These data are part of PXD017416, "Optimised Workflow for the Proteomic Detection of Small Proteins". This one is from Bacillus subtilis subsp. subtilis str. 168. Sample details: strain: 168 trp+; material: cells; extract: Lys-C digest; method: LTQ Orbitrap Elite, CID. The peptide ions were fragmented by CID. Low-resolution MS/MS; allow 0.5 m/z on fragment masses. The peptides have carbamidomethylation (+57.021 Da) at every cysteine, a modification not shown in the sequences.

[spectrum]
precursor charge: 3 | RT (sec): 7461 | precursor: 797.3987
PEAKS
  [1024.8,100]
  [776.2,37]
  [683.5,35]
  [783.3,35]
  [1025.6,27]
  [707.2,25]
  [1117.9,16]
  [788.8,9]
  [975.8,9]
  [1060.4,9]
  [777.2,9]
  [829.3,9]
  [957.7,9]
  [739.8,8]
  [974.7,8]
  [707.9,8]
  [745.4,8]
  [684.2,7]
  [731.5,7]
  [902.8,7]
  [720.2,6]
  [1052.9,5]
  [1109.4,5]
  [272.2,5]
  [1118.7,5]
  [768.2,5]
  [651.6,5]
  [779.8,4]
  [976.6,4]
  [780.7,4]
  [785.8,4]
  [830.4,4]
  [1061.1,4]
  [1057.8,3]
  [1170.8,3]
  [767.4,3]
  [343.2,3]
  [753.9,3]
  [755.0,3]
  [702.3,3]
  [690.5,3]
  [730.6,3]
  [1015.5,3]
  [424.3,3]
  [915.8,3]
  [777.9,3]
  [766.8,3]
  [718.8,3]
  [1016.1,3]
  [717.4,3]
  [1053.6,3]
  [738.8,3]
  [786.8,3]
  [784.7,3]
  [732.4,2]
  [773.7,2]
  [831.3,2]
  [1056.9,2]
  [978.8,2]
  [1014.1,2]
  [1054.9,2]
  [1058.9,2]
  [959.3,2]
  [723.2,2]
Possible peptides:
1. [Carbamyl]-LDAPFFAFHDRDIAPEGSTLK, probability 0.80
Fragment annotation: b2 at 272.2, y18^3 at 683.5, y19^3 at 707.2, y7 at 731.5, y7 M+1 at 732.4, y15^2 at 829.3, y17^2 at 975.8, y18^2 at 1024.8, y19^2 at 1060.4, y20^2 at 1117.9